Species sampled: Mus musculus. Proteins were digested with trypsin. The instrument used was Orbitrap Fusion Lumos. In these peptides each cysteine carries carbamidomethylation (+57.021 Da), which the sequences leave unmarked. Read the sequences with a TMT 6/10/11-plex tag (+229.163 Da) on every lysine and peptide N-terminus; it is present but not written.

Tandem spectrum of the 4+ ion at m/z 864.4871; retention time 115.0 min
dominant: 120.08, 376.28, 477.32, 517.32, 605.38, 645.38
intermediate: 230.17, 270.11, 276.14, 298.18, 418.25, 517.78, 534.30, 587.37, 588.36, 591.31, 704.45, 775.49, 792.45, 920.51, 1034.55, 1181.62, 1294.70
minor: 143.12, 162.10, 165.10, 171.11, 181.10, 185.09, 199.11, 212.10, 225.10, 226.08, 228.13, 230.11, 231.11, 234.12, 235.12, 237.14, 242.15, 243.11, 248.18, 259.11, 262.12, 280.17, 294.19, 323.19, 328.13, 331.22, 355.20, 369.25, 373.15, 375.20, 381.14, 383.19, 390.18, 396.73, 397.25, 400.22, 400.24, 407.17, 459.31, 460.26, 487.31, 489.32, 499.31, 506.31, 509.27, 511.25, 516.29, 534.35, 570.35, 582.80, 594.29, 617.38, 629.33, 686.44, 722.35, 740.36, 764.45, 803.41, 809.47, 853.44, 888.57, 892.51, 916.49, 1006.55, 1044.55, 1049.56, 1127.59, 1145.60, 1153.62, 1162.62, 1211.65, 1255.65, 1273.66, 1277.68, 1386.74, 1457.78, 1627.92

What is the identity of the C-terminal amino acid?
Lysine (K).

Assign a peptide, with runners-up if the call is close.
{"TSVQFQNFLPTVVHPGDLQTQLAVQTK": "99%"}

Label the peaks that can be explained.
b4: 645.38
imm(F): 120.08
y2: 477.32
y3: 605.38
b3: 517.32
y1: 376.28
b5: 792.45
y4: 704.45
b7: 1034.55
intact tag: 230.17
b6: 920.51
y5: 775.49
b2: 418.25
b8: 1181.62
int(QF): 276.14
int(PTVVH): 534.30
y3-NH3: 588.36
b9: 1294.70
int(PTV): 298.18
int(PGD): 270.11
y3-H2O: 587.37
int(FQN): 390.18
int(PGDLQ): 511.25
a3: 489.32
a4: 617.38
int(PTV-H2O): 280.17
int(PTVV): 397.25
y3-H2O²⁺: 294.19
y6: 888.57
int(QN): 243.11
int(HP): 235.12
int(QT): 230.11
a5: 764.45
int(PT-H2O): 181.10
b1: 331.22
int(PT): 199.11
int(NF-CO): 234.12
int(PGDL): 383.19
a8: 1153.62
a6: 892.51
y13: 1627.92
int(NF): 262.12
a7: 1006.55
int(AV): 171.11
int(VH): 237.14
y2-H2O: 459.31
int(AVQT): 400.22
int(AV-CO): 143.12
int(QT-H2O): 212.10
y4-H2O: 686.44
b20-NH3²⁺: 1211.65
b3-H2O: 499.31
int(VQ): 228.13
int(LQ): 242.15
b9-NH3: 1277.68
b2-H2O: 400.24
int(HPGD): 407.17
int(VQF): 375.20